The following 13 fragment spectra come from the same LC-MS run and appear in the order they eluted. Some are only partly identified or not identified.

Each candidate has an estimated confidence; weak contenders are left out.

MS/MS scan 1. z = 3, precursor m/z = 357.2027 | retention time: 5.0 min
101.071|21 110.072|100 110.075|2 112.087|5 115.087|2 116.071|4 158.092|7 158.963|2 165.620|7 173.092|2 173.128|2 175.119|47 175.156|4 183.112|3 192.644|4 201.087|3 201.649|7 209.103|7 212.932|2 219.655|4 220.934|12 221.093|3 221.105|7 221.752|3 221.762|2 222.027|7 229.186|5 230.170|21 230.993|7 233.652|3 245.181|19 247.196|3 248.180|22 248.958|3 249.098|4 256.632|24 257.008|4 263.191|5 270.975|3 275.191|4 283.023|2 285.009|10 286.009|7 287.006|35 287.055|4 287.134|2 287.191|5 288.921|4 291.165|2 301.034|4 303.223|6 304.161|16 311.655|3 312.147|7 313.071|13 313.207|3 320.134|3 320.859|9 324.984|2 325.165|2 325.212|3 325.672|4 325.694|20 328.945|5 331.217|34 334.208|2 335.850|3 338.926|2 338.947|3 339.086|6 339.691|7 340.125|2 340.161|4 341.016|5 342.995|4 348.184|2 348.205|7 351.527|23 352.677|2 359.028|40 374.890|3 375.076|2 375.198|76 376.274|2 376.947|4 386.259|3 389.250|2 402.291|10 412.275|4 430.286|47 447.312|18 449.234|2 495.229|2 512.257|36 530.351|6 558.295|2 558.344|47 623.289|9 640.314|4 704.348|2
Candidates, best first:
  (tmt)-TVQHAER	0.99
Error: -1.5 ppm
Matched intensity: 59%
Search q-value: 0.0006
Peptide ends: one end was not made by the enzyme
Ion assignments:
175.119,y_1
304.161,y_2
375.198,y_3
512.257,y_4
256.632,y_4++
640.314,y_5
331.217,b_1
430.286,b_2
558.344,b_3
348.205,b_4++
158.092,y_1-NH3
287.134,y_2-NH3
495.229,y_4-NH3
623.289,y_5-NH3
311.655,y_5-H2O++
312.147,y_5-NH3++
412.275,b_2-H2O
339.691,b_4-NH3++
303.223,a_1
402.291,a_2
530.351,a_3
351.527,precursor-NH3+++
173.092,int. AE-CO
201.087,int. AE
209.103,int. HA
101.071,Q immonium
110.072,H immonium
112.087,R-NH3 immonium
230.170,whole tag

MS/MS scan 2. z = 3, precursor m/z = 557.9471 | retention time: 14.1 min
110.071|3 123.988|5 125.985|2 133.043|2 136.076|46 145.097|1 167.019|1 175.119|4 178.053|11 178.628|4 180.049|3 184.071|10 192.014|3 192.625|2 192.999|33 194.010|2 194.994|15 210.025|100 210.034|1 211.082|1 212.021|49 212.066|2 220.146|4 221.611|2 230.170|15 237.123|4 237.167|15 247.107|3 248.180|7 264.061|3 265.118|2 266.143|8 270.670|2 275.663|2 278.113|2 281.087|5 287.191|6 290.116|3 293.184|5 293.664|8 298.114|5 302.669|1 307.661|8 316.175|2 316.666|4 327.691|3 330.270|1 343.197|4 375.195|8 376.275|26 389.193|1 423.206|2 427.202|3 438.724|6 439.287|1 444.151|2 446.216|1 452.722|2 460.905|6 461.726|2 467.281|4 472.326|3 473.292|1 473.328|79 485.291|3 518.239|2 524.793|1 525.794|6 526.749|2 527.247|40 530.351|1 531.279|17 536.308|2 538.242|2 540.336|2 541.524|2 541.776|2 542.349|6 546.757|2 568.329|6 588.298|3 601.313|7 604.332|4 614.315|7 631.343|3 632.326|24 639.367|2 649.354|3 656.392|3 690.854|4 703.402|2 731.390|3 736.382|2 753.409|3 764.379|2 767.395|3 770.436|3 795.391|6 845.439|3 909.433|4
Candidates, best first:
  (tmt)-GPM(ox)TYNNC(cam)P(ox)K(tmt)	0.25
Ion assignments:
376.275,y_1
649.354,y_3
287.191,b_1
531.279,b_3
632.326,b_4
795.391,b_5
909.433,b_6
631.343,y_3-H2O
316.666,y_3-NH3++
467.281,b_3-CH4SO
568.329,b_4-CH4SO
614.315,b_4-H2O
731.390,b_5-CH4SO
845.439,b_6-CH4SO
604.332,a_4
767.395,a_5
133.043,C(cam) immonium
136.076,Y immonium
230.170,whole tag

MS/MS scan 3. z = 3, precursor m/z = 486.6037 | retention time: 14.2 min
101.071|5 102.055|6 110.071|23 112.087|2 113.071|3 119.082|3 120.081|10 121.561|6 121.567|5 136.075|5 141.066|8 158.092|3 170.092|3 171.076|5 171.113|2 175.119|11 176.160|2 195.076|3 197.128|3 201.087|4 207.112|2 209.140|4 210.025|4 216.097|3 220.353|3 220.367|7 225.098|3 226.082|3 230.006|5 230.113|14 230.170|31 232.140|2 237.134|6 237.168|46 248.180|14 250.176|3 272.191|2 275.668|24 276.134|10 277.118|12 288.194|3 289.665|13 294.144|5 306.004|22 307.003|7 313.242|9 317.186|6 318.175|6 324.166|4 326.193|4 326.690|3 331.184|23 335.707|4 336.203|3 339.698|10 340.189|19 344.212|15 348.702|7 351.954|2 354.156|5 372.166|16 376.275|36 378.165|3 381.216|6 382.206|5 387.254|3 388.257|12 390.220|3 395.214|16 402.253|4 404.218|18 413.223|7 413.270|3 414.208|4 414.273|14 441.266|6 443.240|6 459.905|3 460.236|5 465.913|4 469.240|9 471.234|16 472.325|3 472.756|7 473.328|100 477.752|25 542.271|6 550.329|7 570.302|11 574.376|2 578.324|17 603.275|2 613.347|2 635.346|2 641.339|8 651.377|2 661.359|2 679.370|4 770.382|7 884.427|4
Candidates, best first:
  FSHVVAENTPK(tmt)	0.99
Error: +1.1 ppm
Matched intensity: 38%
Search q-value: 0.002
Ion assignments:
376.275,y_1
473.328,y_2
237.168,y_2++
574.376,y_3
372.166,b_3
471.234,b_4
570.302,b_5
641.339,b_6
770.382,b_7
884.427,b_8
335.707,y_4-H2O++
336.203,y_4-NH3++
354.156,b_3-H2O
207.112,a_2
443.240,a_4
613.347,a_6
324.166,int. SHV
102.055,E immonium
110.071,H immonium
120.081,F immonium
230.170,whole tag

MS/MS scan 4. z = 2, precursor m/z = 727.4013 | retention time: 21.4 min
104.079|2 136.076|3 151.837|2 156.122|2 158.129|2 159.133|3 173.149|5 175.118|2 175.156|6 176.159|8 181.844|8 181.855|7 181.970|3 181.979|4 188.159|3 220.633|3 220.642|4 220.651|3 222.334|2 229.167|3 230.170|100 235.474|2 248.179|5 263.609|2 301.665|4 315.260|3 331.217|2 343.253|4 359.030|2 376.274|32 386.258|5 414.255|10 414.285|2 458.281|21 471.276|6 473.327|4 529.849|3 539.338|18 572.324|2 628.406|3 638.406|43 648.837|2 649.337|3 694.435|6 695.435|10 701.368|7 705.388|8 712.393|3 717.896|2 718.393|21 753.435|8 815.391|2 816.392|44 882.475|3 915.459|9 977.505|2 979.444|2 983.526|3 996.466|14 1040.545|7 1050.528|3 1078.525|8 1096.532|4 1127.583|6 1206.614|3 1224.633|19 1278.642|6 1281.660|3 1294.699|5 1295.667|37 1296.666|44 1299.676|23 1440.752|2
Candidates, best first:
  (tmt)-PSGTEDVYK(tmt)	0.99
Error: +1.0 ppm
Matched intensity: 51%
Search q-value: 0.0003
Ion assignments:
376.274,y_1
539.338,y_2
638.406,y_3
753.435,y_4
882.475,y_5
983.526,y_6
1040.545,y_7
1127.583,y_8
414.255,b_2
471.276,b_3
572.324,b_4
701.368,b_5
816.392,b_6
915.459,b_7
1078.525,b_8
386.258,a_2
1050.528,a_8
718.393,precursor-H2O++
136.076,Y immonium
230.170,whole tag

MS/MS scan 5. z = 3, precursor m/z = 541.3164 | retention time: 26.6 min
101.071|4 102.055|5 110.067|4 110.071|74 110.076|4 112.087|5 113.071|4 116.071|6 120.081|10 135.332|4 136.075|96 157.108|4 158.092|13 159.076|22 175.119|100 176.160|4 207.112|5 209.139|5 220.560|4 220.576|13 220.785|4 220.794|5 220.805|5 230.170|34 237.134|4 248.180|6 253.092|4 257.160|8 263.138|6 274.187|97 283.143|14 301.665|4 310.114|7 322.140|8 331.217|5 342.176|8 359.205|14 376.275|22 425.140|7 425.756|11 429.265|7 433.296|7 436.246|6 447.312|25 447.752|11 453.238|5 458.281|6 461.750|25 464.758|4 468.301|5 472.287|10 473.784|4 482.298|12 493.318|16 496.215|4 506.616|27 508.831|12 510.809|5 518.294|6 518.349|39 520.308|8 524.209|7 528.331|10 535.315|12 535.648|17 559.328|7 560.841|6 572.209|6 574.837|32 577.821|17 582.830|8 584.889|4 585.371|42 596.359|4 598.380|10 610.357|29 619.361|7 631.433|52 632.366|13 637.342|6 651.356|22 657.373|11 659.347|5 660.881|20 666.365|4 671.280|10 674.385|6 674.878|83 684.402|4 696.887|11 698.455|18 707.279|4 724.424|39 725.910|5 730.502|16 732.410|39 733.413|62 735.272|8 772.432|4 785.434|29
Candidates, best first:
  (tmt)-QAVEQHILIPSR isolated at M+2	0.90
Matched intensity: 29%
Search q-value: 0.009
Ion assignments:
175.119,y_1
359.205,y_3
472.287,y_4
585.371,y_5
698.455,y_6
429.265,b_2
528.331,b_3
657.373,b_4
785.434,b_5
461.750,b_6++
518.294,b_7++
574.837,b_8++
157.108,y_1-H2O
158.092,y_1-NH3
342.176,y_3-NH3
453.238,b_6-NH3++
101.071,Q immonium
102.055,E immonium
110.071,H immonium
112.087,R-NH3 immonium
230.170,whole tag

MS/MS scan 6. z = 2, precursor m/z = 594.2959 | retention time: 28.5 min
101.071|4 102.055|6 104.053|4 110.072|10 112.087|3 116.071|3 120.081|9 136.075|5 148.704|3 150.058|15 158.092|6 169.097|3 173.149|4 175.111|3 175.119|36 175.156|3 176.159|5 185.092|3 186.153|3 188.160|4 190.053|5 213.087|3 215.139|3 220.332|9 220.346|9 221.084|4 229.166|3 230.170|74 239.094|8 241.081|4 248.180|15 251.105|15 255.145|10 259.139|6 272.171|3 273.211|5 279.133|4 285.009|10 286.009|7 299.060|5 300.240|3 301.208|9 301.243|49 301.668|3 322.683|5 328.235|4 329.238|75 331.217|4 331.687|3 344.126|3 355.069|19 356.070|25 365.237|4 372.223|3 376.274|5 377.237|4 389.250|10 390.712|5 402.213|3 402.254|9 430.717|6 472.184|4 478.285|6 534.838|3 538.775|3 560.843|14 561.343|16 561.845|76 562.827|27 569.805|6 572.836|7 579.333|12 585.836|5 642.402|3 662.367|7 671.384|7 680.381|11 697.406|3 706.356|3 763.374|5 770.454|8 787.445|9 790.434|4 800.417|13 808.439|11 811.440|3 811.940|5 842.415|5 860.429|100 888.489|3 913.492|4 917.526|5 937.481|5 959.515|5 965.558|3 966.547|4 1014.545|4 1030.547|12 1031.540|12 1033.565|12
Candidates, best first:
  (tmt)-TFTTQETM	0.85
Error: +2.5 ppm
Matched intensity: 18%
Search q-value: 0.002
Peptide ends: one end was not made by the enzyme
Ion assignments:
150.058,y_1
251.105,y_2
331.217,b_1
478.285,b_2
579.333,b_3
680.381,b_4
808.439,b_5
937.481,b_6
662.367,b_4-H2O
790.434,b_5-H2O
101.071,Q immonium
102.055,E immonium
104.053,M immonium
120.081,F immonium
230.170,whole tag

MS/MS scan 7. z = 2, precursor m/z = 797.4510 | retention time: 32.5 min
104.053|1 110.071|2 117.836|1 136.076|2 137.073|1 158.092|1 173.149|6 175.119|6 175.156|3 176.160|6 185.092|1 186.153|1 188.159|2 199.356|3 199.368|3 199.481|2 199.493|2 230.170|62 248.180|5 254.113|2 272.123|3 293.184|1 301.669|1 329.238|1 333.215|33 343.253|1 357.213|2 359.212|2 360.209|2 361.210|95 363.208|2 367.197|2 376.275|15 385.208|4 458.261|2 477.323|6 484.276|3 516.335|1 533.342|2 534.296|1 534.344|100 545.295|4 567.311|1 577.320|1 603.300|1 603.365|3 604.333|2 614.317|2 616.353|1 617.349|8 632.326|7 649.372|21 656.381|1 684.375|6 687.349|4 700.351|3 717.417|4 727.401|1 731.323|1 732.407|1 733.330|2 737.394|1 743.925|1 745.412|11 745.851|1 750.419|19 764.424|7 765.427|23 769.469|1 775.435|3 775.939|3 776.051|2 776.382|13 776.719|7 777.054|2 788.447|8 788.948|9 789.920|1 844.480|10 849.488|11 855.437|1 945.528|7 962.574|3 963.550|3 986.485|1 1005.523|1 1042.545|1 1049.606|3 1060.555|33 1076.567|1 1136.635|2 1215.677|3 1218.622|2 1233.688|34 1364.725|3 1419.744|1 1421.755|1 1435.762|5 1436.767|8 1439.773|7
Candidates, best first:
  (tmt)-MPSSIVTN(deam)GTK(tmt)	0.99
Error: +1.6 ppm
Matched intensity: 74%
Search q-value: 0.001
Ion assignments:
376.275,y_1
477.323,y_2
534.344,y_3
649.372,y_4
750.419,y_5
849.488,y_6
962.574,y_7
1049.606,y_8
1136.635,y_9
1233.688,y_10
617.349,y_10++
361.210,b_1
458.261,b_2
545.295,b_3
632.326,b_4
745.412,b_5
844.480,b_6
945.528,b_7
1060.555,b_8
1218.622,b_10
516.335,y_3-H2O
732.407,y_5-H2O
367.197,y_5-NH3++
1215.677,y_10-H2O
614.317,b_4-H2O
727.401,b_5-H2O
1042.545,b_8-H2O
333.215,a_1
604.333,a_4
717.417,a_5
788.447,precursor-H2O++
185.092,int. PS
254.113,int. PSS-H2O
272.123,int. PSS
385.208,int. PSSI
484.276,int. PSSIV
104.053,M immonium
230.170,whole tag
788.948,precursor-H2O++ isotope

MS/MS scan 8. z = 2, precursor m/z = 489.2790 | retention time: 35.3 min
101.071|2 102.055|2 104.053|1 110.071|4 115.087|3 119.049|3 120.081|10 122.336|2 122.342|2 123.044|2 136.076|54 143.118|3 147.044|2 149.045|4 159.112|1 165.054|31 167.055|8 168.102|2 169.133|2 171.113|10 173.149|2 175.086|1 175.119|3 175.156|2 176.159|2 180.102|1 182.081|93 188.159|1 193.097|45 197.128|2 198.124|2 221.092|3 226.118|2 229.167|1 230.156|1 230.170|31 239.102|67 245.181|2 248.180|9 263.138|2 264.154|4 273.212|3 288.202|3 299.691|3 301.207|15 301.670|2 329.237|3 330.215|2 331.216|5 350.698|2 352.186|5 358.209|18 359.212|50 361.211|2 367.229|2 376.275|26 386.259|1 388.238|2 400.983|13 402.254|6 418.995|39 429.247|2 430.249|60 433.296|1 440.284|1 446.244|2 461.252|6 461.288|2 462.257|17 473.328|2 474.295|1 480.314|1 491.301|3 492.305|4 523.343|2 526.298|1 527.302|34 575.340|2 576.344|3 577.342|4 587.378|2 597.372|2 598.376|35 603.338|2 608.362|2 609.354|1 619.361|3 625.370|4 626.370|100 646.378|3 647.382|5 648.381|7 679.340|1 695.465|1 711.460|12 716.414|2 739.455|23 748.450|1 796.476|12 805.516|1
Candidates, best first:
  (tmt)-AEPVLGY	0.98
Error: +0.2 ppm
Matched intensity: 58%
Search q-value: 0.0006
Peptide ends: one end was not made by the enzyme
Ion assignments:
182.081,y_1
239.102,y_2
352.186,y_3
301.207,b_1
430.249,b_2
527.302,b_3
626.370,b_4
739.455,b_5
796.476,b_6
221.092,y_2-H2O
608.362,b_4-H2O
273.212,a_1
402.254,a_2
598.376,a_4
711.460,a_5
143.118,int. LG-CO
169.133,int. PV-CO
171.113,int. LG
197.128,int. PV
102.055,E immonium
136.076,Y immonium
230.170,whole tag

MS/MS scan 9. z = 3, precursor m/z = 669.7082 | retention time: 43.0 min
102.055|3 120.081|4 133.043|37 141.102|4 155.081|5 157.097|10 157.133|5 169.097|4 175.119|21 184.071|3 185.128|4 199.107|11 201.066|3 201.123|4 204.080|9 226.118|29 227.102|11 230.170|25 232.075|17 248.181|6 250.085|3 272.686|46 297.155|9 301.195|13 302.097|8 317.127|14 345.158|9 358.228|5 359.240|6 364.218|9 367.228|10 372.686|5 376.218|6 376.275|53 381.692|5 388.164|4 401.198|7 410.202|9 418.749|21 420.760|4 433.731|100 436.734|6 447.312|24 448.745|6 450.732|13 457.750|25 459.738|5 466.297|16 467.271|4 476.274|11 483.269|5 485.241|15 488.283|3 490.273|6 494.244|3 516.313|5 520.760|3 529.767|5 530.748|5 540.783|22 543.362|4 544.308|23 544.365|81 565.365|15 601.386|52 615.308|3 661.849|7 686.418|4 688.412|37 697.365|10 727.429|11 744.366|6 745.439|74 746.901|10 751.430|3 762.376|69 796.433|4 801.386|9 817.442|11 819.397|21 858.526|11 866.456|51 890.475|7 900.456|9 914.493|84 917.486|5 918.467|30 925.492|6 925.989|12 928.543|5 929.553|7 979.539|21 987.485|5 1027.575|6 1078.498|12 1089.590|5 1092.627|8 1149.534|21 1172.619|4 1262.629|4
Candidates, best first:
  (tmt)-HVVGEDIIPESLEIAR isolated at M+1	0.99
Matched intensity: 29%
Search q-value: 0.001
Ion assignments:
175.119,y_1
359.240,y_3
488.283,y_4
817.442,y_7
914.493,y_8
457.750,y_8++
1027.575,y_9
367.228,b_1
466.297,b_2
565.365,b_3
751.430,b_5
376.218,b_5++
866.456,b_6
433.731,b_6++
979.539,b_7
490.273,b_7++
1092.627,b_8
448.745,y_8-H2O++
302.097,int. GED
102.055,E immonium
230.170,whole tag

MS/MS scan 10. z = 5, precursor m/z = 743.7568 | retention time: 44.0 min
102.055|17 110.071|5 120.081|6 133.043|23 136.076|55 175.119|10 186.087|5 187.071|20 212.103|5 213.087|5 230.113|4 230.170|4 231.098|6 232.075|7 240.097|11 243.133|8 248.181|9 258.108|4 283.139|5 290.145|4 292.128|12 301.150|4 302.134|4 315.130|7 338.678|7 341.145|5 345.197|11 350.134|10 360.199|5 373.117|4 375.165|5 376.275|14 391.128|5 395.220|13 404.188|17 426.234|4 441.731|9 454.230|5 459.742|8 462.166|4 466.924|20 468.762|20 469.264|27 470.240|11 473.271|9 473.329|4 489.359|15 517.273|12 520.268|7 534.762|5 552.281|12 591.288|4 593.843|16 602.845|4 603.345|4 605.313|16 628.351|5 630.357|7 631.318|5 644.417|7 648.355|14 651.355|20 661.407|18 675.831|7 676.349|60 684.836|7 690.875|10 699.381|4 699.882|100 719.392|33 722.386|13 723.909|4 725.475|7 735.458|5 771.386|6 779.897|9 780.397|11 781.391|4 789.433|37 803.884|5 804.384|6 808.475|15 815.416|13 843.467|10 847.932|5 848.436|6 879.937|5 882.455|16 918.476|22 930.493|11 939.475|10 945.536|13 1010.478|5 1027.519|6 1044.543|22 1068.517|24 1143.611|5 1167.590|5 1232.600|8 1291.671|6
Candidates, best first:
  (tmt)-DPYALEQGEYQTAC(cam)TEAC(cam)PN(deam)GAIHFGDLK(tmt)	0.98
Error: +2.5 ppm
Matched intensity: 63%
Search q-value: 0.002
Ion assignments:
376.275,y_1
489.359,y_2
661.407,y_4
808.475,y_5
945.536,y_6
473.271,y_6++
593.843,y_9++
651.355,y_10++
699.882,y_11++
466.924,y_11+++
779.897,y_12++
520.268,y_12+++
815.416,y_13++
879.937,y_14++
1010.478,y_16++
345.197,b_1
605.313,b_3
676.349,b_4
789.433,b_5
918.476,b_6
1232.600,b_9
690.875,y_11-H2O++
771.386,y_12-NH3++
648.355,a_4
186.087,int. QG
187.071,int. GE
212.103,int. QT-H2O
213.087,int. PN(deam)
230.113,int. QT
231.098,int. TE
232.075,int. AC(cam)
240.097,int. EQ-H2O
243.133,int. LE
258.108,int. EQ
283.139,int. QTA-H2O
292.128,int. YQ
301.150,int. QTA
302.134,int. TEA
315.130,int. EQG
341.145,int. PN(deam)GA
350.134,int. GEY
373.117,int. C(cam)PN(deam)
391.128,int. C(cam)TE
454.230,int. PN(deam)GAI
462.166,int. AC(cam)TE
591.288,int. PN(deam)GAIH
102.055,E immonium
110.071,H immonium
120.081,F immonium
133.043,C(cam) immonium
136.076,Y immonium
230.170,whole tag
780.397,y_12++ isotope

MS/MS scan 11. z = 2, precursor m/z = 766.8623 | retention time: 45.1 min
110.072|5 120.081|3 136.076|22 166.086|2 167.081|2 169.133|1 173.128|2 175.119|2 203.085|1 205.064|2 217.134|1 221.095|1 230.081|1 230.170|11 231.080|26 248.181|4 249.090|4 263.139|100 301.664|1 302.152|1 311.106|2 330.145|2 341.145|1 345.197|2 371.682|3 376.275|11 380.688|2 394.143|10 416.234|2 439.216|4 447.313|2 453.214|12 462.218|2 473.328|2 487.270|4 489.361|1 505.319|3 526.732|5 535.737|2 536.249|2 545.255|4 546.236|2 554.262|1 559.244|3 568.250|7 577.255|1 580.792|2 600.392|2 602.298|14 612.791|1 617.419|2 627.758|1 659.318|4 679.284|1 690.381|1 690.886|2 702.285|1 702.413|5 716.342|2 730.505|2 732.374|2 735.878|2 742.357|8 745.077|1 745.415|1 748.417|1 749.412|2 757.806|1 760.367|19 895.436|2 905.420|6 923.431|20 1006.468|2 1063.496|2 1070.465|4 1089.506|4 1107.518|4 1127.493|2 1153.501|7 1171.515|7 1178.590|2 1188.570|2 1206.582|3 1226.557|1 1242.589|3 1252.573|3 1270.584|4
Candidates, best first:
  (tmt)-DAADGTYM(ox)TVPF	0.99
Error: +2.1 ppm
Matched intensity: 66%
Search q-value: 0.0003
Peptide ends: one end was not made by the enzyme
Ion assignments:
166.086,y_1
263.139,y_2
345.197,b_1
416.234,b_2
487.270,b_3
602.298,b_4
659.318,b_5
760.367,b_6
923.431,b_7
1070.465,b_8
1171.515,b_9
1270.584,b_10
742.357,b_6-H2O
905.420,b_7-H2O
1006.468,b_8-CH4SO
1107.518,b_9-CH4SO
1153.501,b_9-H2O
1206.582,b_10-CH4SO
1252.573,b_10-H2O
732.374,a_6
895.436,a_7
1242.589,a_10
221.095,int. M(ox)T-CO
231.080,int. M(ox)T-H2O
249.090,int. M(ox)T
311.106,int. YM(ox)
120.081,F immonium
136.076,Y immonium
230.170,whole tag

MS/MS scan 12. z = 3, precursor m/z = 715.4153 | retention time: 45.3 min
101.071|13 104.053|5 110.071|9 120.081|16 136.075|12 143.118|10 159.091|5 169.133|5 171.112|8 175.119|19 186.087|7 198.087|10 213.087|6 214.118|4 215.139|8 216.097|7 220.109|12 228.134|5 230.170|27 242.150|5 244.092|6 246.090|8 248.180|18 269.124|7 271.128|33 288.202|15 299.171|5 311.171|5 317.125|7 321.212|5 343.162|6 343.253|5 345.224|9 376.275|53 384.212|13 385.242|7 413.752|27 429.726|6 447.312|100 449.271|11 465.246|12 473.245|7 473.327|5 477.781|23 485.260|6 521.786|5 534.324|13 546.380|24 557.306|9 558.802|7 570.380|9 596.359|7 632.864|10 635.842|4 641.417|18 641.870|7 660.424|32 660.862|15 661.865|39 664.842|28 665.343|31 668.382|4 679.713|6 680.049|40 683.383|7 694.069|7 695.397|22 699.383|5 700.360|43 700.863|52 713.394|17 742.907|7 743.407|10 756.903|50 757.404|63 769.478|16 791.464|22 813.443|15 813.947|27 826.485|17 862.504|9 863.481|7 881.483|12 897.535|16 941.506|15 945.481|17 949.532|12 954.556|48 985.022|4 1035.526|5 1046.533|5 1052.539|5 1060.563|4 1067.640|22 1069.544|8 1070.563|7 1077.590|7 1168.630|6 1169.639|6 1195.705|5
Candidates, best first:
  (tmt)-LNLAQGAGIQSAMNVAK(tmt)	0.99
Error: +2.4 ppm
Matched intensity: 32%
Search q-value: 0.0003
Peptide ends: one end was not made by the enzyme
Ion assignments:
376.275,y_1
447.312,y_2
546.380,y_3
660.424,y_4
791.464,y_5
862.504,y_6
949.532,y_7
1077.590,y_8
343.253,b_1
570.380,b_3
641.417,b_4
769.478,b_5
897.535,b_7
954.556,b_8
1067.640,b_9
1195.705,b_10
1060.563,y_8-NH3
743.407,y_13-H2O++
186.087,int. GAG
242.150,int. AGI
299.171,int. NLA
317.125,int. AMN
101.071,Q immonium
104.053,M immonium
230.170,whole tag

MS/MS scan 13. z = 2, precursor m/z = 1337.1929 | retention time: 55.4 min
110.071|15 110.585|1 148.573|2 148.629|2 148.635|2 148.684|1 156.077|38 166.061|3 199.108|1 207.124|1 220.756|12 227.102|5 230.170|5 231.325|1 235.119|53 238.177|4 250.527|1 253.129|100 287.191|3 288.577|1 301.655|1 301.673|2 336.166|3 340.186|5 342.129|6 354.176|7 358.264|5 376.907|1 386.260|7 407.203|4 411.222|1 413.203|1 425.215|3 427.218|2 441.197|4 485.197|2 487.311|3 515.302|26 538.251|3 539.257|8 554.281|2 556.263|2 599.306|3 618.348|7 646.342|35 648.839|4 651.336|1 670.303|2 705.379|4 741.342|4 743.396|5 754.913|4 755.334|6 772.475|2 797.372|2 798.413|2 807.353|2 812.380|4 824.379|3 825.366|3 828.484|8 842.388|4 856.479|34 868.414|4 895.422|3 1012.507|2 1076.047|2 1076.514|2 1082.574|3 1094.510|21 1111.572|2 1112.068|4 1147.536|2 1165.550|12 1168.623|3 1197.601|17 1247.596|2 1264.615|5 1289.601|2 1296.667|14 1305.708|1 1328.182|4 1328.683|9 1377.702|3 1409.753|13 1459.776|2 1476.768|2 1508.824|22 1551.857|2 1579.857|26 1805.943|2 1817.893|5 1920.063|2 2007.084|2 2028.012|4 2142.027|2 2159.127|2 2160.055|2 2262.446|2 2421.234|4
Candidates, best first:
  (tmt)-GVEMPLPEDVIVAPELSENATPH	0.99
Error: +5.3 ppm
Matched intensity: 84%
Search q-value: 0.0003
Peptide ends: one end was not made by the enzyme
Ion assignments:
156.077,y_1
253.129,y_2
354.176,y_3
425.215,y_4
539.257,y_5
755.334,y_7
868.414,y_8
1094.510,y_10
1165.550,y_11
1264.615,y_12
1377.702,y_13
1476.768,y_14
1817.893,y_17
2028.012,y_19
287.191,b_1
386.260,b_2
515.302,b_3
646.342,b_4
743.396,b_5
856.479,b_6
1082.574,b_8
1197.601,b_9
1296.667,b_10
1409.753,b_11
1508.824,b_12
1579.857,b_13
1805.943,b_15
2421.234,b_21
235.119,y_2-H2O
336.166,y_3-H2O
407.203,y_4-H2O
1147.536,y_11-H2O
1247.596,y_12-NH3
2142.027,y_20-NH3
358.264,a_2
487.311,a_3
618.348,a_4
828.484,a_6
1551.857,a_13
1328.182,precursor-H2O++
1328.683,precursor-NH3++
199.108,int. TP
227.102,int. PE
340.186,int. LPE
342.129,int. PED
411.222,int. APEL
427.218,int. PELS
441.197,int. PEDV
554.281,int. PEDVI
556.263,int. PELSE
651.336,int. PLPEDV
670.303,int. PELSEN
110.071,H immonium
230.170,whole tag

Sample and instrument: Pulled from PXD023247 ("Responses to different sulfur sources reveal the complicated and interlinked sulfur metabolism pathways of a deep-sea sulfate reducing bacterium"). The material is from Oceanidesulfovibrio marinus. Digestion protease: trypsin. The spectra come from Q Exactive Plus, and fragmentation was by HCD.